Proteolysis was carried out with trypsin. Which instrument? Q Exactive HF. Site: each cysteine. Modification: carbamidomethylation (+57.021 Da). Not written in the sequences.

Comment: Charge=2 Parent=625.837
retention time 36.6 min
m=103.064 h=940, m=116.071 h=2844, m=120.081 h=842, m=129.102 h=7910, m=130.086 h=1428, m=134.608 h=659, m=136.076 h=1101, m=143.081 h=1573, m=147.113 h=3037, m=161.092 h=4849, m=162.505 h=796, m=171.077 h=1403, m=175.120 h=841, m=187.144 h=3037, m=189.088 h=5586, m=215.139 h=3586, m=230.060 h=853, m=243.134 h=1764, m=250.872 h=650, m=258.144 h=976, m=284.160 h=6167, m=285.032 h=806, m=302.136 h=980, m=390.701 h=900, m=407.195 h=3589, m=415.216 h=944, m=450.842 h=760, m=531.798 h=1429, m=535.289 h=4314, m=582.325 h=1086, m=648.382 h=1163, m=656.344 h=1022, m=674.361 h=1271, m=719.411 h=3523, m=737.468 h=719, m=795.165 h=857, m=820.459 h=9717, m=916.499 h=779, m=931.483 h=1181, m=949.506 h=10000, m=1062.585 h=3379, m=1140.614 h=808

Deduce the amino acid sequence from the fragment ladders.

Charge 2+ and m/z 625.837 put the neutral mass of the precursor at 1249.659 Da.

y fragments, read from the C-terminus, starting with one water and one proton (19.018):
y1 147.113: +128.095 = K
y3 407.195: +260.082 = possibly E + M (order not shown)
y4 535.289: +128.094 = K
y5 648.382: +113.093 = L/I
y6 719.411: +71.029 = A
y7 820.459: +101.048 = T
y8 949.506: +129.047 = E
y9 1062.585: +113.079 = L/I
Remaining mass between the last y ion and MH+: 188.08 = possibly G + M, or S + T (order not shown)

From these steps alone: <gap 188.08>LETALK<gap 260.082>K. Read L as L or I.

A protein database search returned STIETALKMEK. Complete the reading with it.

Gap 188.08 -> ST (188.080)
Gap 260.082 -> ME (260.083)
Total: 1249.659 Da calculated, 1249.659 Da from the precursor.

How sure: high
Ion assignments: 129.10 (y1-H2O), 130.09 (y1-NH3), 147.11 (y1), 161.09 (a2), 171.08 (b2-H2O), 187.14 (int TI-CO), 189.09 (b2), 215.14 (int TI), 243.13 (int IE), 258.14 (y2-H2O), 284.16 (b3-H2O), 302.14 (int ETA), 407.20 (y3), 415.22 (int IETA), 531.80 (y9^2), 535.29 (y4), 582.33 (y10^2), 648.38 (y5), 719.41 (y6), 820.46 (y7), 931.48 (y8-H2O), 949.51 (y8), 1062.59 (y9)